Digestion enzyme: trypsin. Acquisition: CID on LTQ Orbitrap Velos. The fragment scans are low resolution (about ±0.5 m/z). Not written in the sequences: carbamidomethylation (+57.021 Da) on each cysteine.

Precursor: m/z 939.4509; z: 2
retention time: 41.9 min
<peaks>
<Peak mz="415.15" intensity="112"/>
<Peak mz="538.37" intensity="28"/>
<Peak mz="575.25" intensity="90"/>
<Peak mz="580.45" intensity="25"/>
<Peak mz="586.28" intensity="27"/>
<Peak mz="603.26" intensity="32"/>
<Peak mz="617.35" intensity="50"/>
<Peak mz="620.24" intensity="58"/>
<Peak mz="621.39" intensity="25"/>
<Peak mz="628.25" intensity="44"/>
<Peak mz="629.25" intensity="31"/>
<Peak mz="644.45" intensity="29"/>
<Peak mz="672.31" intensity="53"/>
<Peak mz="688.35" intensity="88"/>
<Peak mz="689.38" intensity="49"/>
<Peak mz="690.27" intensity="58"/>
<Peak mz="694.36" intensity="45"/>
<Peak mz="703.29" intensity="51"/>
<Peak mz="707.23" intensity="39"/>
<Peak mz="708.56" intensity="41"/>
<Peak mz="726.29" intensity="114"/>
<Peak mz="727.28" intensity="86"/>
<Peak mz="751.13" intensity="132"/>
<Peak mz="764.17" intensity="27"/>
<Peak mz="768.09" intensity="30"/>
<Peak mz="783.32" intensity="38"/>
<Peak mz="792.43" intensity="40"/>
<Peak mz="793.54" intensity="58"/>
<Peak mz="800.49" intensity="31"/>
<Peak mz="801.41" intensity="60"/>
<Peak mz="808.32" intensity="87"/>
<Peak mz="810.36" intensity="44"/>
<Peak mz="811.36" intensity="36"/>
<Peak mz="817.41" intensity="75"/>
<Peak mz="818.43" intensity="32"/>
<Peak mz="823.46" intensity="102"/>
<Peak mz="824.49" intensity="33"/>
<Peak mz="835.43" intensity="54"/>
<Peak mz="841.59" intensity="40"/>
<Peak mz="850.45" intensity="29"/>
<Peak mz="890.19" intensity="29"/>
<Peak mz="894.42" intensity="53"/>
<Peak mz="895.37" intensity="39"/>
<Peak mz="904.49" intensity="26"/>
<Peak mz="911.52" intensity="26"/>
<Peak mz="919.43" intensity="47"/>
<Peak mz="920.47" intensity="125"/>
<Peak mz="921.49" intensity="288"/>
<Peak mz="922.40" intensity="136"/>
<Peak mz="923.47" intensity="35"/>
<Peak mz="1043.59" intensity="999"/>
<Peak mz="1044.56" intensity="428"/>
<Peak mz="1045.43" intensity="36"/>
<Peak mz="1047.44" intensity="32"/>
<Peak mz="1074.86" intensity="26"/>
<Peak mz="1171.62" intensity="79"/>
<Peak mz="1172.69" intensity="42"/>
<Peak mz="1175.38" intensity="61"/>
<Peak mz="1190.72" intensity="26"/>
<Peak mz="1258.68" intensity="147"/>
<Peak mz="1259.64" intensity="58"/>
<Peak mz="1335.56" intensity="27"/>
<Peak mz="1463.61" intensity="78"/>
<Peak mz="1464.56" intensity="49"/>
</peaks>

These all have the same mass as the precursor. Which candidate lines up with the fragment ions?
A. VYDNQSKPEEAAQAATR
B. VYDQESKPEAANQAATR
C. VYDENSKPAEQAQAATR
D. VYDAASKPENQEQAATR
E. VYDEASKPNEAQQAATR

VYDNQSKPEEAAQAATR (A). Matched ions (b and y): 15 for A, 6 for B, 9 for C, 5 for D and 6 for E.

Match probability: 0.99
Fragment matches: y(11) 2+ at 586.28; b(5)-NH3 at 603.26; y(6) at 617.35; b(5) at 620.24; b(5) isotope at 621.39; y(7) at 688.35; b(6)-NH3 at 690.27; b(6) at 707.23; y(14) 2+ at 751.13; y(8)-NH3 at 800.49; y(15) 2+ at 808.32; b(7) at 835.43; a(8) at 904.49; y(10) at 1043.59; y(10) isotope at 1044.56; y(11) at 1171.62; y(11) isotope at 1172.69; y(12) at 1258.68; y(12) isotope at 1259.64